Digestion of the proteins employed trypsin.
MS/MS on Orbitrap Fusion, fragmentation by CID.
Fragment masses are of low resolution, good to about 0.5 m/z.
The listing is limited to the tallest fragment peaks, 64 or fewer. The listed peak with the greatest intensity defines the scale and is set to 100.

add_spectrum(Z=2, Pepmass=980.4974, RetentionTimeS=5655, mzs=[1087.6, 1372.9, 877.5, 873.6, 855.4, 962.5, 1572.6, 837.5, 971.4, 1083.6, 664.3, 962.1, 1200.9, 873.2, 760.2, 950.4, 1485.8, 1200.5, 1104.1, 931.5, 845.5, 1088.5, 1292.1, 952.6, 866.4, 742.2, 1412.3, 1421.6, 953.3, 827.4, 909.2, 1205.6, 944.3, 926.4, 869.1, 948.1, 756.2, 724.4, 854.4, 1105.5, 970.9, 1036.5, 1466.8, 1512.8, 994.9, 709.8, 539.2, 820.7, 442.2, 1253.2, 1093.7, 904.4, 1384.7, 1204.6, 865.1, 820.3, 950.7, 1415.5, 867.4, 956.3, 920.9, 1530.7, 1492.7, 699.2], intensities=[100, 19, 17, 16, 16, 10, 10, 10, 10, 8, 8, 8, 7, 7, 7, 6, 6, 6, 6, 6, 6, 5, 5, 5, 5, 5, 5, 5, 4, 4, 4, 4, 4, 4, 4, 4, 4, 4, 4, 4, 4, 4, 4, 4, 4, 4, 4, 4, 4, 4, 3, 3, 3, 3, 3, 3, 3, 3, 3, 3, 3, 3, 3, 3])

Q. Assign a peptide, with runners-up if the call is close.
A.
  SSGGVSLGDIPLGGVDTSVSR (confidence 0.99)

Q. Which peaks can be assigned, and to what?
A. y6 at 664.3, b9-H2O at 742.2, b9 at 760.2, y8 at 820.3, b10-H2O at 855.4, y18^2 at 865.1, b10 at 873.6, y9 at 877.5, b11-H2O at 952.6, precursor-H2O^2 at 971.4, b12 at 1083.6, y11 at 1087.6, y11 iso1 at 1088.5, y14 at 1372.9, y15 at 1485.8, b17 at 1512.8, y16 at 1572.6